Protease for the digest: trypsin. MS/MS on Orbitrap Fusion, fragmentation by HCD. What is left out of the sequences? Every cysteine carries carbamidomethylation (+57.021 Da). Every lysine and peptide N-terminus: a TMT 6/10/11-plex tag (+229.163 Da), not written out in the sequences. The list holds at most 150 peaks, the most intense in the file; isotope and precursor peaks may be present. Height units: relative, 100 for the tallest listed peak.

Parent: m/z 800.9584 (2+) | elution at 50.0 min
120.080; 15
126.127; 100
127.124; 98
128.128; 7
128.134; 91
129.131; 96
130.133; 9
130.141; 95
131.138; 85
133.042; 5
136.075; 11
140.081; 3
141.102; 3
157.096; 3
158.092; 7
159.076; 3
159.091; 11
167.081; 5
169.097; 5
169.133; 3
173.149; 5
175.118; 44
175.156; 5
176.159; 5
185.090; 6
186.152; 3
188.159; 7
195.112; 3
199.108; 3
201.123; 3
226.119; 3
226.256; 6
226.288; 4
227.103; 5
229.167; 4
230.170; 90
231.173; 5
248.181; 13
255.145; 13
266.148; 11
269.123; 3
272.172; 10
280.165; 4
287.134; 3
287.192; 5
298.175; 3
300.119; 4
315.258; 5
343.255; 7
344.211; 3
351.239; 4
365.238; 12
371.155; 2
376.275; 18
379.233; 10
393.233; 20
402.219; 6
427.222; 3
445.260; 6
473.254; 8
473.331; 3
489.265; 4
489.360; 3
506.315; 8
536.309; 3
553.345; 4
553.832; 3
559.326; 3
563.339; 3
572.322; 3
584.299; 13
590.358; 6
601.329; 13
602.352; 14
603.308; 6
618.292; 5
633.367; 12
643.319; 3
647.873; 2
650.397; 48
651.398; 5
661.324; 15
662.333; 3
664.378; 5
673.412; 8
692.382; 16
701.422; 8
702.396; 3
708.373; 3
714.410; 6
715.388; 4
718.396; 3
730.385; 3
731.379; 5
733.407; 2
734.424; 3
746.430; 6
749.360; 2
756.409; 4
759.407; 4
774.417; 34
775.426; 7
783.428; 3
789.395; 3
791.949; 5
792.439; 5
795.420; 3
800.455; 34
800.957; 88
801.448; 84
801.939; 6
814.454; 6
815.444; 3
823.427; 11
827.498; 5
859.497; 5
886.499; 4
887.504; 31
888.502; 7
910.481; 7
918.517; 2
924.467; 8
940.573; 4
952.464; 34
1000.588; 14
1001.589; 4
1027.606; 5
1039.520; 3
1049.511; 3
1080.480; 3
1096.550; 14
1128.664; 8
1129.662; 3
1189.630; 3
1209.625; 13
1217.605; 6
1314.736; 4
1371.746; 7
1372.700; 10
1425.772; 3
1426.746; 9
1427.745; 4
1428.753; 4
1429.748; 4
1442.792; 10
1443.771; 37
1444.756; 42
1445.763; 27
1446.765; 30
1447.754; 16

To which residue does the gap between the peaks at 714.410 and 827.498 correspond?
The difference is 113.088, which corresponds to leucine or isoleucine (L/I), residue mass 113.084.

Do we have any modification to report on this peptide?
No reportable modification.

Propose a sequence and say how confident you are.
GGETSLIIPSLER
Estimated probability: 99%

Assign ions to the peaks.
  126.127 tag reporter
  127.124 tag reporter
  128.128 tag reporter
  128.134 tag reporter
  129.131 tag reporter
  130.133 tag reporter
  130.141 tag reporter
  131.138 tag reporter
  158.092 y1-NH3
  175.118 y1
  230.170 whole tag
  231.173 whole tag isotope
  280.165 internal IPS-H2O
  287.134 y2-NH3
  287.192 b1
  298.175 internal IPS
  344.211 b2
  445.260 a3
  473.254 b3
  584.299 y5-NH3
  601.329 y5
  643.319 b5-H2O
  661.324 b5
  662.333 b5 isotope
  714.410 y6
  756.409 b6-H2O
  774.417 b6
  775.426 b6 isotope
  791.949 precursor-H2O^2
  792.439 precursor-NH3^2
  800.957 precursor^2
  827.498 y7
  887.504 b7
  888.502 b7 isotope
  940.573 y8
  1000.588 b8
  1001.589 b8 isotope
  1027.606 y9
  1128.664 y10
  1129.662 y10 isotope
  1314.736 y12

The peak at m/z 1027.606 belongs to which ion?
m/z 1027.606 is assigned as y9, that is, the last 9 residues (SLIIPSLER), charge 1+.

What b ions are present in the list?
b1, b2, b3, b5, b6, b7 and b8.